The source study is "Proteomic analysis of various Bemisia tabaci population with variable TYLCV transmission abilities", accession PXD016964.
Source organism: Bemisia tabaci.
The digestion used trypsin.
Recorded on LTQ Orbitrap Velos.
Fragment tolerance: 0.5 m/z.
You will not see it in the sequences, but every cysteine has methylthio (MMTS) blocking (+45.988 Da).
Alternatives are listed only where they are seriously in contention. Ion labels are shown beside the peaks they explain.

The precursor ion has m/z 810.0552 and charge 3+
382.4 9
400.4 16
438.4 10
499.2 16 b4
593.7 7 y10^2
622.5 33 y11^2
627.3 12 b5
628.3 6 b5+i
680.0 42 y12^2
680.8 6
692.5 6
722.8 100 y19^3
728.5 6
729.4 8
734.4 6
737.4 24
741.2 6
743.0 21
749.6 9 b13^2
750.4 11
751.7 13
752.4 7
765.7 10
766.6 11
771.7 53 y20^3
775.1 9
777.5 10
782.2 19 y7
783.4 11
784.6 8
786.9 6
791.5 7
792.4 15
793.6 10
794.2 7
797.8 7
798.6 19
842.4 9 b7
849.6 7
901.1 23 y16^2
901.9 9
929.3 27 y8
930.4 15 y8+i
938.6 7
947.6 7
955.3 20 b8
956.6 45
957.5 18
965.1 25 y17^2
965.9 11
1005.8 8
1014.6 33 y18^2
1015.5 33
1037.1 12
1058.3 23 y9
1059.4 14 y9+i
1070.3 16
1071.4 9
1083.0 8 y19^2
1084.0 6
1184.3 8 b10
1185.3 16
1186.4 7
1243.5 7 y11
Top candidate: DFHVQSQINDGKEFGSSIYQK selected as M+1 - about even, 60% / DFHVQSQIN[Deamidated]DGKEFGSSIYQK - less likely, 30%
A deamidated peptide is hard to tell from a heavier isotope of the unmodified one.
Taxon: Bemisia tabaci